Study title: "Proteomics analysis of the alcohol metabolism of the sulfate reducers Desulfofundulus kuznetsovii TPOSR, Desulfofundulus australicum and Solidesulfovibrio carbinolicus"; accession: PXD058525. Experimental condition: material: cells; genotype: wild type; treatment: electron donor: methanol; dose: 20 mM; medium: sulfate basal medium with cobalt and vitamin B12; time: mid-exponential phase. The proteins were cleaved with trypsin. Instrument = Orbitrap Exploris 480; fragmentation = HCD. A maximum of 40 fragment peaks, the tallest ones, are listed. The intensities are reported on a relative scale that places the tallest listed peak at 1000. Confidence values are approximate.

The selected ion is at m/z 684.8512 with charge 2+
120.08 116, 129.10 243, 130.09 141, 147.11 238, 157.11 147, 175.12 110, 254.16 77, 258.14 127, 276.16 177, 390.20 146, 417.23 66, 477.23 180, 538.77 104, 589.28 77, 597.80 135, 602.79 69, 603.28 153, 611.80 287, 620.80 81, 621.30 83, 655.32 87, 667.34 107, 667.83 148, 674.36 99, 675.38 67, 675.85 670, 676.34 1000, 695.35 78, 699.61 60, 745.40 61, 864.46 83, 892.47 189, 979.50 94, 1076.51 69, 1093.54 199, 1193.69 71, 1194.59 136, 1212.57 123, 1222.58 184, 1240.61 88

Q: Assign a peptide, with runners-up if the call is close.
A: RPYKEAFSNEK
Chance of being right: 0.99

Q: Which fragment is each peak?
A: 120.08 = immonium F; 129.10 = y1-H2O; 130.09 = y1-NH3; 147.11 = y1; 254.16 = b2; 258.14 = y2-H2O; 276.16 = y2; 390.20 = y3; 417.23 = b3; 477.23 = y4; 538.77 = b9-NH3²⁺; 597.80 = y10-H2O²⁺; 602.79 = b10-H2O²⁺; 603.28 = b10-NH3²⁺; 611.80 = b10²⁺; 674.36 = b5; 675.85 = parent-H2O²⁺; 676.34 = parent-NH3²⁺; 695.35 = y6; 745.40 = b6; 892.47 = b7; 979.50 = b8; 1076.51 = b9-NH3; 1093.54 = b9; 1194.59 = y10-H2O; 1212.57 = y10; 1222.58 = b10

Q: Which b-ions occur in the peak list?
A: b2, b3, b5, b6, b7, b8, b9 and b10.

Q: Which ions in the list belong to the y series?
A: y1, y2, y3, y4, y6 and y10.